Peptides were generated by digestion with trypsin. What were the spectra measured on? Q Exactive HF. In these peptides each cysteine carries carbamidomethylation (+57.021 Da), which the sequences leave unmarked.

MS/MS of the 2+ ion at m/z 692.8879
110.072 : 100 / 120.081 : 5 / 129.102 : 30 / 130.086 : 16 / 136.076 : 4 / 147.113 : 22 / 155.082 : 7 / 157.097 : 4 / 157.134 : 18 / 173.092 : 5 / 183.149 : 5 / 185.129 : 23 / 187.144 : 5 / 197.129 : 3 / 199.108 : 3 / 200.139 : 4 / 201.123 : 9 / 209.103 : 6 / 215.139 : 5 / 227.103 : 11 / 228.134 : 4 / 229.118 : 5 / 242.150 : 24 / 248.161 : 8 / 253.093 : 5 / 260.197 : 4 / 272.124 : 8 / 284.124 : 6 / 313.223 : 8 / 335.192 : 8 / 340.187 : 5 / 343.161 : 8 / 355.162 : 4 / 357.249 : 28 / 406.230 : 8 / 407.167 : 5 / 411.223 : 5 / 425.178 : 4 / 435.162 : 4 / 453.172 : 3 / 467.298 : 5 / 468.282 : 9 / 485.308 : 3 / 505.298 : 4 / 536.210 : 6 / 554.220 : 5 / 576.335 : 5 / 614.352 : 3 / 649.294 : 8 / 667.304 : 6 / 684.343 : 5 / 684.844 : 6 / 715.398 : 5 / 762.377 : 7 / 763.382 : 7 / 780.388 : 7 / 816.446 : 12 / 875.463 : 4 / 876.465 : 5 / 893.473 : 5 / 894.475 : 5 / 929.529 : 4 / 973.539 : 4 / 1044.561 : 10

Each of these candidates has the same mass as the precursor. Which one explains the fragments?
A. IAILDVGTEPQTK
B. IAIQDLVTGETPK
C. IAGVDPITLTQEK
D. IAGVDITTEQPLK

It is D, IAGVDITTEQPLK. Matches (b and y ions) = 3 for A, 2 for B, 5 for C and 11 for D.

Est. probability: 99%
Peak identities: 129.102 y1-18, 130.086 y1-17, 147.113 y1, 157.134 a2, 185.129 b2, 228.134 int AGV, 242.150 b3, 260.197 y2, 272.124 int GVD, 343.161 int AGVD, 355.162 int EQP, 357.249 y3, 467.298 y4-18, 468.282 y4-17, 485.308 y4, 614.352 y5, 715.398 y6, 816.446 y7, 929.529 y8, 1044.561 y9